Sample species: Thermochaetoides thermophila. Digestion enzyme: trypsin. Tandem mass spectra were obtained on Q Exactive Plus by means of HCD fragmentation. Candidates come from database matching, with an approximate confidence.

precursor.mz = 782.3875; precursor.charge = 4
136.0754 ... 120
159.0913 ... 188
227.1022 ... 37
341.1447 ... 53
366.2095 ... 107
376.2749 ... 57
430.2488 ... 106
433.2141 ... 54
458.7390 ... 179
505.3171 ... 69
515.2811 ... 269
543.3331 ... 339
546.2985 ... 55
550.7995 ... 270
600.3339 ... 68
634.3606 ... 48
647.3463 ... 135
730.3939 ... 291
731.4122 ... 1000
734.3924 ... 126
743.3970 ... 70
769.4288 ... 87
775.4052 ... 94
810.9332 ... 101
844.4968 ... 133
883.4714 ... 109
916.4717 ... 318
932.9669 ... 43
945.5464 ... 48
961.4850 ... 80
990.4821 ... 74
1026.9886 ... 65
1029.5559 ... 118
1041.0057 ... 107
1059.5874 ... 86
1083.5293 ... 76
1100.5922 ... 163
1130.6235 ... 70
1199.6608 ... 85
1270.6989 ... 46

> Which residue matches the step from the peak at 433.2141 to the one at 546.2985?
gap=113.0844; residue=leucine or isoleucine (L/I); residue mass=113.0841

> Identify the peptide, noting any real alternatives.
[TMT6plex]-EAIPENYTDEDIRNYLWQTLNSGR
Reliability: 0.99

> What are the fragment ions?
136.08 is immonium Y, 159.09 is immonium W, 341.14 is internal-PEN, 430.25 is b2, 433.21 is y4, 543.33 is b3, 546.30 is y5, 647.35 is y6, 769.43 is b5, 775.41 is y7, 810.93 is y13^2+, 883.47 is b6, 932.97 is y15^2+, 961.49 is y8, 990.48 is y16^2+, 1026.99 is b15^2+, 1041.01 is y17^2+, 1083.53 is b16^2+